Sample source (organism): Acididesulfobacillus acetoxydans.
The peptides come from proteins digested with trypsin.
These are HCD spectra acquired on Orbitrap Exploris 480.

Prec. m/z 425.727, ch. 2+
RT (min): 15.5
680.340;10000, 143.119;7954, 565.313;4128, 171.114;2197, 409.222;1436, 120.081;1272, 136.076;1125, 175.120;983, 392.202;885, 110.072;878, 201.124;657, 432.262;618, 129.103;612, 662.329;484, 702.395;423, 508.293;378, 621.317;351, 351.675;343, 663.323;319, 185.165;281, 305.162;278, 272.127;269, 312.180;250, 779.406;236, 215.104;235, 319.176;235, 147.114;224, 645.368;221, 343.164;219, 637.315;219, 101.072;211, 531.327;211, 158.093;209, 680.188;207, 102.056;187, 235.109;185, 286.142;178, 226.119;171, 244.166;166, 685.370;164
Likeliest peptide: AVDGVSFR
Estimated probability: 99%
Modifications: none | Monoisotopic mass: 849.4345 Da | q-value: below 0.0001 | Order taken from the database: S6-F7
Identified fragments:
175.120 y1
409.222 y3
508.293 y4
565.313 y5
680.340 y6
779.406 y7
171.114 b2
286.142 b3
343.164 b4
158.093 y1-17
305.162 y2-17
662.329 y6-18
143.119 a2
215.104 internal-VD
235.109 internal-SF
272.127 internal-VDG
120.081 Imm-F
Looks chimeric with: FGNVLGSR, charge 2, m/z 425.24; its peaks: y3 319.176, y4 432.262, y5 531.327, y6 645.368, y7 702.395